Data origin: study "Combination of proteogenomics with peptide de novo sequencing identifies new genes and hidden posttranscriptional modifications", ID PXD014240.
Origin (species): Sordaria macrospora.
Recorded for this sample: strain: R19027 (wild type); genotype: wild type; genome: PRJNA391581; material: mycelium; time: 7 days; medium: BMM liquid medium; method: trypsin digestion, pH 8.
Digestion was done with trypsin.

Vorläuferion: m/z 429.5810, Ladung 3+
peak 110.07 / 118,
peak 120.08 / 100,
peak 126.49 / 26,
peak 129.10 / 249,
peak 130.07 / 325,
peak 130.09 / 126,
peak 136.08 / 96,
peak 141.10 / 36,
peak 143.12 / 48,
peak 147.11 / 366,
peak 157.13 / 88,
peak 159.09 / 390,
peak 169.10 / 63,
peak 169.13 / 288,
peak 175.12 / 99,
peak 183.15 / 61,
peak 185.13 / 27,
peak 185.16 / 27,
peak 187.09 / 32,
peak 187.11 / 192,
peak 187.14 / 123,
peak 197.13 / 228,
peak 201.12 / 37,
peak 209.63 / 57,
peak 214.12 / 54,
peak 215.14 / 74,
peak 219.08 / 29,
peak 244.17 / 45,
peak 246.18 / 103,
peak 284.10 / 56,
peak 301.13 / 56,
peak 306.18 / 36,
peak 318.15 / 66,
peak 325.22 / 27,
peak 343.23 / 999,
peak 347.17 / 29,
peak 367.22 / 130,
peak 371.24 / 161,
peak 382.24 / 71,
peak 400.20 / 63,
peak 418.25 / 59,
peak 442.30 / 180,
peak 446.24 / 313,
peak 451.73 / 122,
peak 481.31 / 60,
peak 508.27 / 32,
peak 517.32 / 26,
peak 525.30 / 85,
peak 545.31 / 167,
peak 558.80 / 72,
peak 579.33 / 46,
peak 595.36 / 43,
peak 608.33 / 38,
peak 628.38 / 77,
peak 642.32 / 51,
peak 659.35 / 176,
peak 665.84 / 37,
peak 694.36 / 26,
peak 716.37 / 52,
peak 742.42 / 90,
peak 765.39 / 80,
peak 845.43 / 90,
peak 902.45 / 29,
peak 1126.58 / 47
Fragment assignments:
m/z 129.10: y1-H2O
m/z 130.09: y1-NH3
m/z 147.11: y1
m/z 159.09: immonium W
m/z 169.13: int VP-CO
m/z 197.13: int VP
m/z 214.12: int VN
m/z 219.08: int M[+15.9949]A
m/z 246.18: y2
m/z 301.13: int NW
m/z 306.18: y5-NH3^2
m/z 318.15: int M[+15.9949]AV
m/z 325.22: y3-H2O
m/z 343.23: y3
m/z 347.17: b3
m/z 382.24: b4-CH4SO
m/z 400.20: int VNW
m/z 418.25: a4
m/z 442.30: y4
m/z 446.24: b4
m/z 481.31: b5-CH4SO
m/z 517.32: a5
m/z 545.31: b5
m/z 595.36: b6-CH4SO
m/z 628.38: y5
m/z 659.35: b6
m/z 742.42: y6
m/z 845.43: b7
Sequences that fit:
#1 KM[+15.9949]AVVNWVPVK (confidence 99%)
Mass error: -0.4 ppm; Bond coverage: 8 of 10; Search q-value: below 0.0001; Organism: Sordaria macrospora; Order not shown by the fragments: K1-A3